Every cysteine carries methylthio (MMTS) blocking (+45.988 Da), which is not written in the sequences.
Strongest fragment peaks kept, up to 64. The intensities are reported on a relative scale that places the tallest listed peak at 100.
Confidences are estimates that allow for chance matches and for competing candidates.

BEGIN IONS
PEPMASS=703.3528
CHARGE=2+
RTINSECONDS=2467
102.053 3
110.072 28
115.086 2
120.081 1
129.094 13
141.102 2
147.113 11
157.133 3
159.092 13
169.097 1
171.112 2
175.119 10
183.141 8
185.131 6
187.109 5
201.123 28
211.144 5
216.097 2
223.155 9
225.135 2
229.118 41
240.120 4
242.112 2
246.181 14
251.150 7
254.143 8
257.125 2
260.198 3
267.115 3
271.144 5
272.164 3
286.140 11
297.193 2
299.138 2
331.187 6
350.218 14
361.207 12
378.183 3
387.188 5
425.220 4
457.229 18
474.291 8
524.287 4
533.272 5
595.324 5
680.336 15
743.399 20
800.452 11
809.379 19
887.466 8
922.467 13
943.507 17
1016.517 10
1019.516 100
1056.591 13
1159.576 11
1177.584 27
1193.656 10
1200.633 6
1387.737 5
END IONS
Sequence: VEGTPLEFTQER - 0.99
Elemental formula: C61H96N16O22
Calculated mass: 1404.6885 Da
Mass error: +1.8 ppm
Share of listed intensity explained: 47%
Cleavages seen: 8 of 11
Precursor neutral mass: 1404.691 Da
Order not shown by the fragments: V1-E2, T9-E11
Fragment annotation: 175.12 = y1 | 533.27 = y4 | 680.34 = y5 | 809.38 = y6 | 922.47 = y7 | 1019.52 = y8 | 1177.58 = y10 | 229.12 = b2 | 286.14 = b3 | 387.19 = b4 | 1159.58 = y10-H2O | 201.12 = a2 | 211.14 = int PL | 120.08 = immonium F

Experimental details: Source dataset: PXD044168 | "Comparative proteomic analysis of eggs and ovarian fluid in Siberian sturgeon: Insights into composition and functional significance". The sample was sourced from Acipenser baerii. The digest was prepared with trypsin. The spectra were recorded on Orbitrap Exploris 480.